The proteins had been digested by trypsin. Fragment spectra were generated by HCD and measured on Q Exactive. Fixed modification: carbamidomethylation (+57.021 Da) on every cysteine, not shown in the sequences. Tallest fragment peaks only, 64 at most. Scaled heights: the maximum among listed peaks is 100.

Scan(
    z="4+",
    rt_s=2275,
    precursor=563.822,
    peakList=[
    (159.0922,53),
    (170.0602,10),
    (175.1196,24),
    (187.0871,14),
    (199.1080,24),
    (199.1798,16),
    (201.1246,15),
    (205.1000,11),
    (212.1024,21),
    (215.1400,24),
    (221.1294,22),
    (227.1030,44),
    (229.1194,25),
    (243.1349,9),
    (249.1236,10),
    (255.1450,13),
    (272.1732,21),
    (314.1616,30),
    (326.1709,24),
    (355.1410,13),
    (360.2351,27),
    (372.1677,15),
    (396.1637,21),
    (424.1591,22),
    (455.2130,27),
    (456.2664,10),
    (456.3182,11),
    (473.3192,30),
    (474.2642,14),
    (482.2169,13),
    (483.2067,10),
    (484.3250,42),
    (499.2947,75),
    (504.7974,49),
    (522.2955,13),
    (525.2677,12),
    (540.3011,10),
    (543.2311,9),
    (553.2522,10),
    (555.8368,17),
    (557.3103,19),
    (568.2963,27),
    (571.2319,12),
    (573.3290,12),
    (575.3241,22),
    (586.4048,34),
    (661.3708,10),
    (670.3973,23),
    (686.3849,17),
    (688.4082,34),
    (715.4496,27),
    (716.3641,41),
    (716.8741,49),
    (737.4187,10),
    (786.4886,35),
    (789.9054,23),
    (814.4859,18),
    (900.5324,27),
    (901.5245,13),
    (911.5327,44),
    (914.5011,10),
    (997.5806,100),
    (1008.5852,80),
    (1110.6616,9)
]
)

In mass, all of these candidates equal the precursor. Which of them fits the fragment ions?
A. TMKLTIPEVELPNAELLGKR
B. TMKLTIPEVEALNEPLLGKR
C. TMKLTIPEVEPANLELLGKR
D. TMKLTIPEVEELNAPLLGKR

TMKLTIPEVELPNAELLGKR, choice A. How many b and y ions does each candidate match? 15 for A, 10 for B, 11 for C and 10 for D.

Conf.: secure, 99%
Matched peaks: 175.1196 [y1], 360.2351 [y3], 473.3192 [y4], 586.4048 [y5], 715.4496 [y6], 786.4886 [y7], 900.5324 [y8], 997.5806 [y9], 499.2947 [y9++], 1110.6616 [y10], 555.8368 [y10++], 522.2955 [y14+++], 575.3241 [b5], 688.4082 [b6], 914.5011 [b8], 456.2664 [b4-H2O], 557.3103 [b5-H2O], 670.3973 [b6-H2O], 205.1000 [a2], 326.1709 [int. PEV], 455.2130 [int. PEVE], 456.3182 [int. KLTI], 525.2677 [int. PNAEL], 568.2963 [int. PEVEL]